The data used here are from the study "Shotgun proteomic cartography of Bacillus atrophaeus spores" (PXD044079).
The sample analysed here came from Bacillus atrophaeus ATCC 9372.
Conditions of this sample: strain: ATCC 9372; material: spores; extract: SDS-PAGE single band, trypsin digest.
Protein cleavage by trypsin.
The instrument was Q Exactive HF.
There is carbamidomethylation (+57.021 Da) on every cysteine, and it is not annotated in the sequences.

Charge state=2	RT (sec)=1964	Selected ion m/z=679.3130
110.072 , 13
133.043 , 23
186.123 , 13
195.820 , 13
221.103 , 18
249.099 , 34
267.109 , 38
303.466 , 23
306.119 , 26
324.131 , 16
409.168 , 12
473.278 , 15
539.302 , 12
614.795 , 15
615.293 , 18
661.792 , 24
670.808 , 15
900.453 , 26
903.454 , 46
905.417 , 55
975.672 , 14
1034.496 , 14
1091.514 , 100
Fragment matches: H immonium at 110.072, b2-H2O at 249.099, b2 at 267.109, b3-H2O at 306.119, b3 at 324.131, y4 at 473.278, y11++ at 614.795, y11++ isotope at 615.293, y8 at 903.454, y9 at 1034.496, y10 at 1091.514
ID: EHGMTAEEINAR
Est. probability: 90%
Chemical formula: C54H88N18O21S
Monoisotopic mass: 1356.6092 Da
Error: +1.6 ppm
Cleavages seen: 5 of 11
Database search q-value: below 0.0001
Protein match: tRNA uridine(34) hydroxylase (trhO, A0ABN3ZL41)
Residues: 298-309
Observed mass: 1356.611 Da
Order not shown by the fragments: T5-E8, I9-R12